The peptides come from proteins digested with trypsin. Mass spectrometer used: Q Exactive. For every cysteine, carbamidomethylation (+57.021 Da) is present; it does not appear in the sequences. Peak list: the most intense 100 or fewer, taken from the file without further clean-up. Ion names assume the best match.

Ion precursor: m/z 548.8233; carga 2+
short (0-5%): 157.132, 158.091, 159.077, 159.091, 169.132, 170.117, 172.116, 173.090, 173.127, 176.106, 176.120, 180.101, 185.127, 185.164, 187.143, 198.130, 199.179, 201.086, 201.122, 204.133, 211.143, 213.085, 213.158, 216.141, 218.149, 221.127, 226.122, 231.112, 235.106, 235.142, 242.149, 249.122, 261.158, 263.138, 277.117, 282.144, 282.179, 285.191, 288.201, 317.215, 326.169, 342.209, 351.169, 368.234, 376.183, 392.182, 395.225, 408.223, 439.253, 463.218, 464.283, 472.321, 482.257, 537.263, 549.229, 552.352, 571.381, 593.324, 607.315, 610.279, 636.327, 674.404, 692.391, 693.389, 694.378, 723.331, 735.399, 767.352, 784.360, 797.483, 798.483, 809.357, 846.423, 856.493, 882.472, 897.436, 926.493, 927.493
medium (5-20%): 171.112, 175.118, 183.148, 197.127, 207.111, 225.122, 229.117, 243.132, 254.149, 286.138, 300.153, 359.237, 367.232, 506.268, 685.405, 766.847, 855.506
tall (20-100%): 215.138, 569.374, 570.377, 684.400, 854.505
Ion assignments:
175.12 → y1 +R
288.20 → y2 +I
359.24 → y3 +A
472.32 → y4 +I
569.37 → y5 +P
285.19 → y5^2
684.40 → y6 +D
797.48 → y7 +I
854.51 → y8 +G
243.13 → b2 +EL
300.15 → b3 +G
158.09 → y1-NH3
342.21 → y3-NH3
552.35 → y5-NH3
225.12 → b2-H2O
282.14 → b3-H2O
395.23 → b4-H2O
215.14 → a2
157.13 → int(IA-CO)
171.11 → int(LG)
183.15 → int(PI-CO)
185.13 → int(IA)
201.12 → int(ID-CO)
211.14 → int(PI)
213.09 → int(DP)
229.12 → int(ID)
282.18 → int(PIA)
286.14 → int(GID)
326.17 → int(IDP)
439.25 → int(IDPI)
172.12 → int(LG) M+1
176.12 → y1 M+1
216.14 → a2 M+1
570.38 → y5 M+1
571.38 → y5 M+2
685.41 → y6 M+1
798.48 → y7 M+1
855.51 → y8 M+1
Sequence: ELGIDPIAIR (very high, 99%)
PTMs: none | Elemental formula: C49H85N13O15 | Calculated monoisotopic mass: 1095.6288 Da | Error: +2.9 ppm | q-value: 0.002 | Precursor neutral mass: 1095.632 Da | Residues the ladder does not order: E1-L2